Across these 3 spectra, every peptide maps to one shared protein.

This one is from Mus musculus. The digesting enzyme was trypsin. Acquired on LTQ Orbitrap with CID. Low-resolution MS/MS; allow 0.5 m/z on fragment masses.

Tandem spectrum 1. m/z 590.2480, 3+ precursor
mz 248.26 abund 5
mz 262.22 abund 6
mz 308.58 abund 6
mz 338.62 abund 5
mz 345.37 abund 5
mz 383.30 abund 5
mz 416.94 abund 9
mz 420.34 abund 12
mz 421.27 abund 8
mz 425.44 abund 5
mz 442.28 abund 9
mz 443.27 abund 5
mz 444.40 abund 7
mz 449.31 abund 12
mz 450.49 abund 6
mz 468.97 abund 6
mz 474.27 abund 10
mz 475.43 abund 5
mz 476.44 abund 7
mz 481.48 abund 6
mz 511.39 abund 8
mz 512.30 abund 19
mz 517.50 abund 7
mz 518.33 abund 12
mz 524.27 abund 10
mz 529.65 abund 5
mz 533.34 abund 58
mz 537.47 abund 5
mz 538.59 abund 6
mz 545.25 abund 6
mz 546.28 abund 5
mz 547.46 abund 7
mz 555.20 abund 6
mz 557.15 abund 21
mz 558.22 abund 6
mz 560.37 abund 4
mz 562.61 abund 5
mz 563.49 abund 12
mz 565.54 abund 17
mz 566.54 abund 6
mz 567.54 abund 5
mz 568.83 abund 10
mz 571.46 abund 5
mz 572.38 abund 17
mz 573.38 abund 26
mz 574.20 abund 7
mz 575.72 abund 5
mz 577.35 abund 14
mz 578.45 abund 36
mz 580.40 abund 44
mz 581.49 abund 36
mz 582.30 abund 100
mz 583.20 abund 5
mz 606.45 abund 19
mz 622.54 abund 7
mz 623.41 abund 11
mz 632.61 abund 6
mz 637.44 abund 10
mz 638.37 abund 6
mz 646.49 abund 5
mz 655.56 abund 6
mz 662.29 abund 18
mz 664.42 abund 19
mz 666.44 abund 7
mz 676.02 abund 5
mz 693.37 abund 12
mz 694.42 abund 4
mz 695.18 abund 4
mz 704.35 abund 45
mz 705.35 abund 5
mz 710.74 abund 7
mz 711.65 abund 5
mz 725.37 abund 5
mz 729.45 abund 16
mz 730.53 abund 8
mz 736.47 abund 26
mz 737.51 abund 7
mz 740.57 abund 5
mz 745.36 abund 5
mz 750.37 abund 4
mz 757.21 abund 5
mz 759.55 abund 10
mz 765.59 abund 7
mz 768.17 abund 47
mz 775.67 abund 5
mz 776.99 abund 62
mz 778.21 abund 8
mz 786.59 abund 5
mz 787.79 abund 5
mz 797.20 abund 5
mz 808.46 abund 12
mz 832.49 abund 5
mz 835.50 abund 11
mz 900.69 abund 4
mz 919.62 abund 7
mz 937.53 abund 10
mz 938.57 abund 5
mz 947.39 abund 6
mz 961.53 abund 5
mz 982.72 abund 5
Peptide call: SEPQDFQEDSWGDTK 0.99
Annotation: {"y2": 248.26, "y4": 420.34, "y5": 606.45, "y6": 693.37, "y7": 808.46, "y8": 937.53, "y9^2": 533.34, "y11^2": 664.42, "y13^2": 776.99, "b4": 442.28, "b5": 557.15, "b6": 704.35, "b7^2": 416.94, "b8": 961.53, "b10^2": 582.30, "y9-18^2": 524.27, "b10-18^2": 573.38, "b5 isotope": 558.22, "y6 isotope": 694.42, "b6 isotope": 705.35, "y8 isotope": 938.57}

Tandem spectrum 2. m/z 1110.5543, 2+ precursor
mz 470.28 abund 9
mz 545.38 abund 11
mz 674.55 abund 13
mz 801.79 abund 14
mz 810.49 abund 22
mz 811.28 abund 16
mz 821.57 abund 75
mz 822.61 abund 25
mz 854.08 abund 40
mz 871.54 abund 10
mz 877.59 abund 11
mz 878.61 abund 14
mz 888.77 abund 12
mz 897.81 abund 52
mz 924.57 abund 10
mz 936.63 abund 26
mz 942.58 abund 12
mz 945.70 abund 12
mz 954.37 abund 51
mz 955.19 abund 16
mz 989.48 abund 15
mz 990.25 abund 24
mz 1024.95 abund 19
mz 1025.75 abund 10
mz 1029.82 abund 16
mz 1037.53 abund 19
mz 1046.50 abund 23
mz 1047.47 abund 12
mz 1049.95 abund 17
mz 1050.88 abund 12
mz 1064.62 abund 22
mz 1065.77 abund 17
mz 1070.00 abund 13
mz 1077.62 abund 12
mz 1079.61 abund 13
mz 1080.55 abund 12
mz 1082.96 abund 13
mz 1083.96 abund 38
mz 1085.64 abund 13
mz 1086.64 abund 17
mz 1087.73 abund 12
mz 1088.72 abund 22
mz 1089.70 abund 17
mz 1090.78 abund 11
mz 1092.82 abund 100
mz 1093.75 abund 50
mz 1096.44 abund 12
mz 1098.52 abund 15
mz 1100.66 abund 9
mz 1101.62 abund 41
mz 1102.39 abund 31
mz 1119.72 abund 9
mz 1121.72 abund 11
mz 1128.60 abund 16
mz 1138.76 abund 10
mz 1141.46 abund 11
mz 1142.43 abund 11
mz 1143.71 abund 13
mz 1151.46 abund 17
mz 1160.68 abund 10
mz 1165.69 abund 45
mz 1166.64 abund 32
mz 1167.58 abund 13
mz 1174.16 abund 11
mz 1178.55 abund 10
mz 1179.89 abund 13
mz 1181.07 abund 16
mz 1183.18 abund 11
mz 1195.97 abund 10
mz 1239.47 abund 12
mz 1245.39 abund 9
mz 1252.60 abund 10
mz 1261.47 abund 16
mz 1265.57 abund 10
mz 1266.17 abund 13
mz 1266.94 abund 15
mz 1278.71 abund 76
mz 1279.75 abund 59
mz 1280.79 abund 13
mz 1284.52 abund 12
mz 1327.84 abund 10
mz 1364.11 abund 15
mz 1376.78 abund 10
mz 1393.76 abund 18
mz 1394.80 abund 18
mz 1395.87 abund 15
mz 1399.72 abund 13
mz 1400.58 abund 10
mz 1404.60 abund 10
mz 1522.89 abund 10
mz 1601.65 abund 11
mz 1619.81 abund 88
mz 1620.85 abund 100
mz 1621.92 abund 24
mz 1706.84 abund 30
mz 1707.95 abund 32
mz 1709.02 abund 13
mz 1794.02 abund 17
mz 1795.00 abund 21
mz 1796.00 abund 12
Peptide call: ELALSSPEDLTQDFEELKR 0.99
Annotation: {"y4": 545.38, "y5": 674.55, "y6": 821.57, "y7": 936.63, "y8": 1064.62, "y9": 1165.69, "y10": 1278.71, "y11": 1393.76, "y12": 1522.89, "y13": 1619.81, "y14": 1706.84, "y14^2": 854.08, "y15": 1794.02, "y15^2": 897.81, "y16^2": 954.37, "b9": 942.58, "b13": 1399.72, "y11-17": 1376.78, "b9-18": 924.57, "y13^2 or b8-17": 810.49, "parent-18^2": 1101.62, "y6 isotope": 822.61, "y8 isotope": 1065.77, "y9 isotope": 1166.64, "y10 isotope": 1279.75, "y11 isotope": 1394.80, "b13 isotope": 1400.58, "y13 isotope": 1620.85, "y14 isotope": 1707.95, "y15 isotope": 1795.00}

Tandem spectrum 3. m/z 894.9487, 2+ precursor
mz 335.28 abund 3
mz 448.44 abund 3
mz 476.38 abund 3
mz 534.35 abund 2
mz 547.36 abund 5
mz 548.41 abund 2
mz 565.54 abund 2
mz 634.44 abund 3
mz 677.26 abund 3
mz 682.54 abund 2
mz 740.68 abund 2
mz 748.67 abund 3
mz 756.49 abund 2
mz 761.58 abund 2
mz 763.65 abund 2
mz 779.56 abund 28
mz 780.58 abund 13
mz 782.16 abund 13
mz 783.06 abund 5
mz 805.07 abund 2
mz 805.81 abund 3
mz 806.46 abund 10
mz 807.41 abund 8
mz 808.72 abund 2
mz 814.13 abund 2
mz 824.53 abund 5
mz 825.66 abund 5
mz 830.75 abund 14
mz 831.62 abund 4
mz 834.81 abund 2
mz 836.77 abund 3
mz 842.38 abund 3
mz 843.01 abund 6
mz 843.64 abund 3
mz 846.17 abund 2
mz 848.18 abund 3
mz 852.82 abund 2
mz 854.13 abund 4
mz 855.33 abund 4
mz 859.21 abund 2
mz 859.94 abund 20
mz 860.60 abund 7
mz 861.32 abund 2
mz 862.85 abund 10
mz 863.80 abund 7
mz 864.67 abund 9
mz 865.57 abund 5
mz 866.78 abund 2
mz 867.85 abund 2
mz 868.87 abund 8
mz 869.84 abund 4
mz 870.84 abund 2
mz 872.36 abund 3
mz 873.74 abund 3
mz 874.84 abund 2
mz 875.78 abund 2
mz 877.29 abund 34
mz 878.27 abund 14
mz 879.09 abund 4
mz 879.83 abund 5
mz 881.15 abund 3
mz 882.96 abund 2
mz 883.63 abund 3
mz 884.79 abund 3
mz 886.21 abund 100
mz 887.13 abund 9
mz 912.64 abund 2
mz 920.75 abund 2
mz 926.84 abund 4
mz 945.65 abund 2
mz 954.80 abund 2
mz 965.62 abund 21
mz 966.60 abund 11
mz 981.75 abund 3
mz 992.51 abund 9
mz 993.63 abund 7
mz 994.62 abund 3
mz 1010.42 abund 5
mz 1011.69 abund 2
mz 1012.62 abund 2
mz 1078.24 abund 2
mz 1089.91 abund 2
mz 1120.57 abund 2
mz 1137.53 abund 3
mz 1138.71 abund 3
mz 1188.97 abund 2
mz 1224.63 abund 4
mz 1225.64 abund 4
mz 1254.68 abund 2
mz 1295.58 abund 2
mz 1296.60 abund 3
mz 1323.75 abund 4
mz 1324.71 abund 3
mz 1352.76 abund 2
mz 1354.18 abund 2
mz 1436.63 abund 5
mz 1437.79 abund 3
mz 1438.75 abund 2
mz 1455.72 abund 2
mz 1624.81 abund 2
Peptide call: EPPLGASGDWPPHLSTK 0.99
Annotation: {"y3": 335.28, "y4": 448.44, "y6": 682.54, "y7": 779.56, "y8": 965.62, "y10": 1137.53, "y11": 1224.63, "y12": 1295.58, "y15^2": 782.16, "y16^2": 830.75, "b9": 824.53, "b10": 1010.42, "y7-18": 761.58, "b5-18": 476.38, "b6-18": 547.36, "b7-18": 634.44, "b9-18": 806.46, "b10-18": 992.51, "b13-18": 1323.75, "parent-18^2": 886.21, "b6-18 isotope": 548.41, "y7 isotope": 780.58, "y8 isotope": 966.60, "b13-18 isotope": 1324.71}

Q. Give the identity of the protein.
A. Microtubule-associated protein 1A (Map1a, Q9QYR6).